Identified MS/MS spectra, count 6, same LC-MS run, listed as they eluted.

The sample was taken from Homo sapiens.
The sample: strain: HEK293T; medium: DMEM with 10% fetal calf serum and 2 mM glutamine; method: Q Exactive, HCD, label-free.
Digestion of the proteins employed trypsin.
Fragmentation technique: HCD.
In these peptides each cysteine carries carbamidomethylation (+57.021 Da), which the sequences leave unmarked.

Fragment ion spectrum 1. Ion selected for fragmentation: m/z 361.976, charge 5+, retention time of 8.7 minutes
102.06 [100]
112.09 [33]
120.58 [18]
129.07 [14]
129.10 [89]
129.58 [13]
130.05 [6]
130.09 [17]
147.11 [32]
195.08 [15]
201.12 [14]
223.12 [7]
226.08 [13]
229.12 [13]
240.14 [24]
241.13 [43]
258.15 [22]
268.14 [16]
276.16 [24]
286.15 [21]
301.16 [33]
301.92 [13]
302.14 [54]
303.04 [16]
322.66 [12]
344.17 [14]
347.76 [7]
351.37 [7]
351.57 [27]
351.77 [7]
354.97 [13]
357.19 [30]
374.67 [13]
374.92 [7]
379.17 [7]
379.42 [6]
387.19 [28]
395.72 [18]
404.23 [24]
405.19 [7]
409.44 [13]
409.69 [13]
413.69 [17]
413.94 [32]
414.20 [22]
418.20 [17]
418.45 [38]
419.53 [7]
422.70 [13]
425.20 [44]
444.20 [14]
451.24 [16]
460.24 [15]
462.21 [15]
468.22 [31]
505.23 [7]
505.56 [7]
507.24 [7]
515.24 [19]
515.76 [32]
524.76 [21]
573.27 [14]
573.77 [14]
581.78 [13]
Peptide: TREQENEEKEKEEK, probability 99%
Calculated monoisotopic mass: 1804.8439 Da | From protein: Protein phosphatase 1 regulatory subunit 12A (PPP1R12A, O14974) | Residues: 719-732 | Precursor neutral mass: 1804.844 Da
Ion assignments:
102.06 [100] immonium E
112.09 [33] immonium R-NH3
120.58 [18] b2-H2O^2
129.07 [14] none
129.10 [89] y1-H2O
129.58 [13] b2^2
130.05 [6] none
130.09 [17] y1-NH3
147.11 [32] y1
195.08 [15] none
201.12 [14] none
223.12 [7] none
226.08 [13] none
229.12 [13] none
240.14 [24] none
241.13 [43] b2-NH3
258.15 [22] b2
268.14 [16] none
276.16 [24] y2
286.15 [21] none
301.16 [33] none
301.92 [13] none
302.14 [54] none
303.04 [16] none
322.66 [12] y5-H2O^2
344.17 [14] none
347.76 [7] none
351.37 [7] none
351.57 [27] none
351.77 [7] none
354.97 [13] none
357.19 [30] none
374.67 [13] none
374.92 [7] none
379.17 [7] none
379.42 [6] none
387.19 [28] b3
395.72 [18] y6^2
404.23 [24] none
405.19 [7] y3
409.44 [13] none
409.69 [13] none
413.69 [17] none
413.94 [32] none
414.20 [22] none
418.20 [17] none
418.45 [38] none
419.53 [7] none
422.70 [13] none
425.20 [44] b10^3
444.20 [14] b7^2
451.24 [16] y7-H2O^2
460.24 [15] y7^2
462.21 [15] none
468.22 [31] none
505.23 [7] none
505.56 [7] none
507.24 [7] none
515.24 [19] none
515.76 [32] y8-H2O^2
524.76 [21] y8^2
573.27 [14] y9-NH3^2
573.77 [14] none
581.78 [13] y9^2

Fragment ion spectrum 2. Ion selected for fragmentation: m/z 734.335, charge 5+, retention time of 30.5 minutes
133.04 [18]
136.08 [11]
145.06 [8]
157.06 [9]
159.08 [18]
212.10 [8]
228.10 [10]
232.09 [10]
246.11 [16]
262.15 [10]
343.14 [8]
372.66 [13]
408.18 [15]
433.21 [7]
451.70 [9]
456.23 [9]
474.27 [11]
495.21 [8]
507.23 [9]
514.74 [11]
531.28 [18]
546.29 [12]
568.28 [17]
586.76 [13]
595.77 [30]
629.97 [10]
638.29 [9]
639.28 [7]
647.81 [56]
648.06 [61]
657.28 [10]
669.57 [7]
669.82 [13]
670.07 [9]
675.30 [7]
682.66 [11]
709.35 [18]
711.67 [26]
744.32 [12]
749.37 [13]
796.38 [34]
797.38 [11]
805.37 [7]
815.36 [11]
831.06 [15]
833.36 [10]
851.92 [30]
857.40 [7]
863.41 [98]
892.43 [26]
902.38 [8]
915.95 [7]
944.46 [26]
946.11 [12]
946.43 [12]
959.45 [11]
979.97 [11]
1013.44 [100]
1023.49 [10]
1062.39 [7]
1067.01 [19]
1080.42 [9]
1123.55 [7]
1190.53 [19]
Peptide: TGSPSSSASACSPGGMLSSAGGAPEGKDDKKDTDVGGGGK, probability 90%
Calculated monoisotopic mass: 3666.6374 Da | From protein: Zinc finger protein 503 (ZNF503, Q96F45) | Residues: 226-265 | Precursor neutral mass: 3666.639 Da
Ion assignments:
133.04 [18] immonium C(cam)
136.08 [11] none
145.06 [8] internal GS
157.06 [9] none
159.08 [18] b2
212.10 [8] internal PGG
228.10 [10] b3-H2O
232.09 [10] none
246.11 [16] b3
262.15 [10] none
343.14 [8] internal PGGM
372.66 [13] none
408.18 [15] none
433.21 [7] none
451.70 [9] none
456.23 [9] internal PGGML
474.27 [11] y6
495.21 [8] none
507.23 [9] none
514.74 [11] none
531.28 [18] y11^2
546.29 [12] none
568.28 [17] y17^3
586.76 [13] none
595.77 [30] none
629.97 [10] y20^3
638.29 [9] none
639.28 [7] none
647.81 [56] none
648.06 [61] none
657.28 [10] b8-H2O
669.57 [7] none
669.82 [13] none
670.07 [9] none
675.30 [7] b8
682.66 [11] y22^3
709.35 [18] none
711.67 [26] y23^3
744.32 [12] b9-H2O
749.37 [13] y24^3
796.38 [34] none
797.38 [11] none
805.37 [7] y9
815.36 [11] b10-H2O
831.06 [15] y27^3
833.36 [10] b10
851.92 [30] y17^2
857.40 [7] none
863.41 [98] y28^3
892.43 [26] y29^3
902.38 [8] none
915.95 [7] y19^2
944.46 [26] y20^2
946.11 [12] none
946.43 [12] none
959.45 [11] none
979.97 [11] y21^2
1013.44 [100] none
1023.49 [10] y22^2
1062.39 [7] none
1067.01 [19] y23^2
1080.42 [9] b12
1123.55 [7] y24^2
1190.53 [19] none

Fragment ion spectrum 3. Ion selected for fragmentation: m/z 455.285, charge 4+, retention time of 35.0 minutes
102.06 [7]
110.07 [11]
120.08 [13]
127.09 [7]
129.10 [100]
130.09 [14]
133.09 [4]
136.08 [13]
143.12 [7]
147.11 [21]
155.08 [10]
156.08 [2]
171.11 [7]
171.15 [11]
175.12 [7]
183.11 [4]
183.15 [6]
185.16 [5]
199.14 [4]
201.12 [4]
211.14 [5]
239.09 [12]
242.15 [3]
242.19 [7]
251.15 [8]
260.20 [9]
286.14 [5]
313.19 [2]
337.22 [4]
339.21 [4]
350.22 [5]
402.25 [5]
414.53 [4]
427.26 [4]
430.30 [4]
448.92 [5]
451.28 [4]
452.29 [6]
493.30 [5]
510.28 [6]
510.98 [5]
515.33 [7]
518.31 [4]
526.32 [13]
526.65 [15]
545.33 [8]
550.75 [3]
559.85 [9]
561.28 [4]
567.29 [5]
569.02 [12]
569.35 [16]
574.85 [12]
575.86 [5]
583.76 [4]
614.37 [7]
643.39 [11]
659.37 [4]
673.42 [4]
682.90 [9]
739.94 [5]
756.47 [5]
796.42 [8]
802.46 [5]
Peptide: LKVLHAQILEKDAVIK, probability 99%
Calculated monoisotopic mass: 1817.1139 Da | From protein: Angiomotin-like protein 2 (AMOTL2, Q9Y2J4) | Residues: 629-644 | Precursor neutral mass: 1817.111 Da
Ion assignments:
102.06 [7] immonium E
110.07 [11] immonium H
120.08 [13] none
127.09 [7] none
129.10 [100] y1-H2O
130.09 [14] y1-NH3
133.09 [4] none
136.08 [13] none
143.12 [7] none
147.11 [21] y1
155.08 [10] none
156.08 [2] none
171.11 [7] none
171.15 [11] none
175.12 [7] none
183.11 [4] none
183.15 [6] none
185.16 [5] none
199.14 [4] none
201.12 [4] none
211.14 [5] none
239.09 [12] none
242.15 [3] none
242.19 [7] b2
251.15 [8] none
260.20 [9] y2
286.14 [5] internal DAV
313.19 [2] internal AQI
337.22 [4] y6^2
339.21 [4] none
350.22 [5] internal VLH
402.25 [5] none
414.53 [4] none
427.26 [4] none
430.30 [4] y4
448.92 [5] none
451.28 [4] none
452.29 [6] b8^2
493.30 [5] y13^3
510.28 [6] none
510.98 [5] none
515.33 [7] none
518.31 [4] none
526.32 [13] y14^3
526.65 [15] y14^3 iso1
545.33 [8] y5
550.75 [3] none
559.85 [9] none
561.28 [4] none
567.29 [5] none
569.02 [12] y15^3
569.35 [16] y15^3 iso1
574.85 [12] none
575.86 [5] none
583.76 [4] none
614.37 [7] y11^2
643.39 [11] none
659.37 [4] none
673.42 [4] y6
682.90 [9] y12^2
739.94 [5] none
756.47 [5] none
796.42 [8] none
802.46 [5] y7

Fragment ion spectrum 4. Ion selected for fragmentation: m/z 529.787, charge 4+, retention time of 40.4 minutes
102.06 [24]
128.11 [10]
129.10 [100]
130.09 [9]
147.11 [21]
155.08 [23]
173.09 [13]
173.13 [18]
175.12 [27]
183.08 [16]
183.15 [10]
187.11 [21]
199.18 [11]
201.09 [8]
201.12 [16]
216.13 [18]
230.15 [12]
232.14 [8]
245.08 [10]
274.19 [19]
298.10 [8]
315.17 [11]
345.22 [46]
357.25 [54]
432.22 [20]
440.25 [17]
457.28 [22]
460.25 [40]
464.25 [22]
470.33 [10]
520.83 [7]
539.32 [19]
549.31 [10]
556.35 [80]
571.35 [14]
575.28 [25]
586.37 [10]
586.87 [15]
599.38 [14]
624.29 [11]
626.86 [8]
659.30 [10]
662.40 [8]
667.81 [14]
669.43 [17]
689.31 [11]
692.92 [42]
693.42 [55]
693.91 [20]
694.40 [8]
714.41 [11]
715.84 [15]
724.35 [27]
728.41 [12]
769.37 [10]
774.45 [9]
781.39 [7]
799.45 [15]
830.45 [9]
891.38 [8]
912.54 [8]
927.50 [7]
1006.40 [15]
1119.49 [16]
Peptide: KITNVLLSKLDSDNDDAVR, probability 99%
Calculated monoisotopic mass: 2115.1172 Da | From protein: DNA-binding protein RFX7 (RFX7, Q2KHR2) | Residues: 1248-1266 | Precursor neutral mass: 2115.119 Da
Ion assignments:
102.06 [24] none
128.11 [10] none
129.10 [100] none
130.09 [9] none
147.11 [21] none
155.08 [23] none
173.09 [13] none
173.13 [18] none
175.12 [27] y1
183.08 [16] none
183.15 [10] none
187.11 [21] none
199.18 [11] none
201.09 [8] none
201.12 [16] none
216.13 [18] none
230.15 [12] none
232.14 [8] none
245.08 [10] none
274.19 [19] y2
298.10 [8] none
315.17 [11] internal TNV
345.22 [46] y3
357.25 [54] none
432.22 [20] none
440.25 [17] b4-NH3
457.28 [22] b4
460.25 [40] y4
464.25 [22] none
470.33 [10] none
520.83 [7] none
539.32 [19] b5-NH3
549.31 [10] none
556.35 [80] b5
571.35 [14] none
575.28 [25] y5
586.37 [10] none
586.87 [15] none
599.38 [14] none
624.29 [11] y11^2
626.86 [8] none
659.30 [10] y12-NH3^2
662.40 [8] none
667.81 [14] y12^2
669.43 [17] b6
689.31 [11] none
692.92 [42] none
693.42 [55] none
693.91 [20] none
694.40 [8] none
714.41 [11] b13^2
715.84 [15] y13-NH3^2
724.35 [27] y13^2
728.41 [12] none
769.37 [10] none
774.45 [9] none
781.39 [7] none
799.45 [15] none
830.45 [9] none
891.38 [8] y8
912.54 [8] none
927.50 [7] none
1006.40 [15] y9
1119.49 [16] y10

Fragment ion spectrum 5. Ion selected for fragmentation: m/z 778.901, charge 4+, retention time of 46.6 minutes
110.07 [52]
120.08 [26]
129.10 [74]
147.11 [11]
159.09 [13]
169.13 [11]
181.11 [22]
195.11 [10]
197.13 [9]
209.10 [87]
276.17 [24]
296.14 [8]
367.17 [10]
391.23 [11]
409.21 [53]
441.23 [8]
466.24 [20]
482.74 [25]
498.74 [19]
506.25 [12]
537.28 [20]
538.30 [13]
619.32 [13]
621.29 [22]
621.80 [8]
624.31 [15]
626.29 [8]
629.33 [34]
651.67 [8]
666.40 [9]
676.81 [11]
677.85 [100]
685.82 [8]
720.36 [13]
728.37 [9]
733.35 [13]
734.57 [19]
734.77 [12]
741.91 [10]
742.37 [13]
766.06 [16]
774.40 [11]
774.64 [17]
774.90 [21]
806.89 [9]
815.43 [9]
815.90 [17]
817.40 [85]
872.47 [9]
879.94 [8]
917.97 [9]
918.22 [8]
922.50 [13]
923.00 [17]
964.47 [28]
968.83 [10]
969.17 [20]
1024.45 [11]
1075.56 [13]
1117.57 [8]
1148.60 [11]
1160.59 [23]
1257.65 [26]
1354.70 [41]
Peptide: HASAVASKEDSWTLFKPPPVFPVDNSSAK, probability 99%
Calculated monoisotopic mass: 3111.5665 Da | From protein: FMR1-interacting protein NUFIP2 (NUFIP2, Q7Z417) | Residues: 323-351 | Precursor neutral mass: 3111.575 Da
Ion assignments:
110.07 [52] immonium H
120.08 [26] immonium F
129.10 [74] y1-H2O
147.11 [11] y1
159.09 [13] immonium W
169.13 [11] internal PV-CO
181.11 [22] a2
195.11 [10] internal PP
197.13 [9] internal PV
209.10 [87] b2
276.17 [24] internal FK
296.14 [8] b3
367.17 [10] b4
391.23 [11] internal PPPV
409.21 [53] y8^2
441.23 [8] b9^2
466.24 [20] b5
482.74 [25] y9^2
498.74 [19] b10^2
506.25 [12] y5
537.28 [20] b6
538.30 [13] none
619.32 [13] b17^3
621.29 [22] y6
621.80 [8] none
624.31 [15] b7
626.29 [8] b12-H2O^2
629.33 [34] y12^2
651.67 [8] b18^3
666.40 [9] none
676.81 [11] b13-H2O^2
677.85 [100] y13^2
685.82 [8] b13^2
720.36 [13] y7
728.37 [9] none
733.35 [13] b14-H2O^2
734.57 [19] none
734.77 [12] none
741.91 [10] y14^2
742.37 [13] b14^2
766.06 [16] b21^3
774.40 [11] precursor-H2O^4
774.64 [17] precursor-NH3^4
774.90 [21] precursor-NH3^4 iso1
806.89 [9] b15-H2O^2
815.43 [9] y15^2
815.90 [17] b15^2
817.40 [85] y8
872.47 [9] none
879.94 [8] b16^2
917.97 [9] none
918.22 [8] none
922.50 [13] y17^2
923.00 [17] y17^2 iso1
964.47 [28] y9
968.83 [10] y27^3
969.17 [20] y27^3 iso1
1024.45 [11] none
1075.56 [13] none
1117.57 [8] none
1148.60 [11] b21^2
1160.59 [23] y11
1257.65 [26] y12
1354.70 [41] y13

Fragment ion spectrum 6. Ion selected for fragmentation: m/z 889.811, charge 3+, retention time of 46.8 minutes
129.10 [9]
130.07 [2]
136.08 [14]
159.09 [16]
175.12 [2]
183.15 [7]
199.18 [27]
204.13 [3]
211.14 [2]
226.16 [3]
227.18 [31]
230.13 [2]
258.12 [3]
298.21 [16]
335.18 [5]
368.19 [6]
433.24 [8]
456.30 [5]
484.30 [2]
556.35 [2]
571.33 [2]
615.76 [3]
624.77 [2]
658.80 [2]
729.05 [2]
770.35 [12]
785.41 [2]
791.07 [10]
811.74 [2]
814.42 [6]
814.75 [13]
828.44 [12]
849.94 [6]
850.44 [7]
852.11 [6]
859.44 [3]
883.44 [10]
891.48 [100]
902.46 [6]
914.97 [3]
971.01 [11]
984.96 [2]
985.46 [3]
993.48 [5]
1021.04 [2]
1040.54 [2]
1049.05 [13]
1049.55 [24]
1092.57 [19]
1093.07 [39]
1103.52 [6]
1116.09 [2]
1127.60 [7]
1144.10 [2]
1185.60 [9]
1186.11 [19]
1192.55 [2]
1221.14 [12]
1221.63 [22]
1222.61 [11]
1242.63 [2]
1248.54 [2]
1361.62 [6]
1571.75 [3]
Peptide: LLAWSGVLEWQEKPKPASVDANTK, probability 90%
Calculated monoisotopic mass: 2666.4068 Da | From protein: Mediator of RNA polymerase II transcription subunit 25 (MED25, Q71SY5) | Residues: 399-422 | Precursor neutral mass: 2666.411 Da
Ion assignments:
129.10 [9] y1-H2O
130.07 [2] none
136.08 [14] none
159.09 [16] immonium W
175.12 [2] none
183.15 [7] none
199.18 [27] a2
204.13 [3] none
211.14 [2] none
226.16 [3] none
227.18 [31] b2
230.13 [2] none
258.12 [3] none
298.21 [16] b3
335.18 [5] none
368.19 [6] none
433.24 [8] y4
456.30 [5] none
484.30 [2] b4
556.35 [2] none
571.33 [2] b5
615.76 [3] none
624.77 [2] none
658.80 [2] none
729.05 [2] none
770.35 [12] none
785.41 [2] none
791.07 [10] none
811.74 [2] none
814.42 [6] y22^3
814.75 [13] y22^3 iso1
828.44 [12] none
849.94 [6] y15^2
850.44 [7] y15^2 iso1
852.11 [6] y23^3
859.44 [3] none
883.44 [10] none
891.48 [100] none
902.46 [6] y9
914.97 [3] none
971.01 [11] y17^2
984.96 [2] none
985.46 [3] none
993.48 [5] none
1021.04 [2] none
1040.54 [2] y19-NH3^2
1049.05 [13] y19^2
1049.55 [24] y19^2 iso1
1092.57 [19] y20^2
1093.07 [39] y20^2 iso1
1103.52 [6] none
1116.09 [2] none
1127.60 [7] y11
1144.10 [2] none
1185.60 [9] y21^2
1186.11 [19] y21^2 iso1
1192.55 [2] none
1221.14 [12] y22^2
1221.63 [22] none
1222.61 [11] none
1242.63 [2] none
1248.54 [2] none
1361.62 [6] none
1571.75 [3] none